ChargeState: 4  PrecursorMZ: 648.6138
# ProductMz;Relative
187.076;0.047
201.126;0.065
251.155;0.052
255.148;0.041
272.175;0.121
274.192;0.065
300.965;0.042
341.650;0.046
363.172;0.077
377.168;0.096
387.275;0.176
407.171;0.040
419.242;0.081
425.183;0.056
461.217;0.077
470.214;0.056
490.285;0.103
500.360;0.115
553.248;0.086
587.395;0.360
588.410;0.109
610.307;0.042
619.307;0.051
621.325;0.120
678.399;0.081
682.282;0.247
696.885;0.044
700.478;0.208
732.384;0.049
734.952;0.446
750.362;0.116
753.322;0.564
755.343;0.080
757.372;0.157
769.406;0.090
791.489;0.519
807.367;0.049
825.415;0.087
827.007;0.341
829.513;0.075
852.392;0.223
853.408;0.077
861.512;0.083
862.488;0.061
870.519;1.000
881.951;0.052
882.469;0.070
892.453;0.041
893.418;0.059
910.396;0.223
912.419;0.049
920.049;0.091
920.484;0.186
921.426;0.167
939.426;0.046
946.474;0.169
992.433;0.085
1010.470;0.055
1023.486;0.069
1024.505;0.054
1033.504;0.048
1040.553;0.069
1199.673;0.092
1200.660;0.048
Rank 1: DATHQEAVSALLRPC(+57.02)LELSLLVR, probability 0.99
Calculated monoisotopic mass: 2590.3901 Da
Mass error: +13.9 ppm
Matched intensity: 73%
Backbone bonds with an ion: 18 of 22
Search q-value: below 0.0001
Neutral mass: 2590.426 Da
Explained peaks: 274.192 (y2 +VR); 387.275 (y3 +L); 500.360 (y4 +L); 587.395 (y5 +S); 700.478 (y6 +L); 829.513 (y7 +E); 1199.673 (y10 +PC(+57.02)L); 678.399 (y11^2+ +R); 734.952 (y12^2+ +L); 490.285 (y12^3+); 791.489 (y13^2+ +L); 827.007 (y14^2+ +A); 870.519 (y15^2+ +S); 920.049 (y16^2+ +V); 187.076 (b2 +DA); 425.183 (b4 +TH); 553.248 (b5 +Q); 682.282 (b6 +E); 341.650 (b6^2+); 753.322 (b7 +A); 377.168 (b7^2+); 852.392 (b8 +V); 939.426 (b9 +S); 470.214 (b9^2+); 1010.470 (b10 +A); 825.415 (b15^2+); 881.951 (b16^2+ +L); 946.474 (b17^2+ +E); 861.512 (y15-H2O^2+); 407.171 (b4-H2O); 921.426 (b9-H2O); 461.217 (b9-H2O^2+); 992.433 (b10-H2O); 610.307 (b12-NH3^2+); 1200.660 (b22-NH3^2+); 201.126 (LS internal)

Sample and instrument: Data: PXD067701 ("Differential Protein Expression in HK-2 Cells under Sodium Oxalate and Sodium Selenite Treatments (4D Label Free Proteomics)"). Organism(s): Homo sapiens. Experimental condition: strain: HK-2; material: cells. Digest: trypsin. MS instrument: Q Exactive | fragmentation: HCD.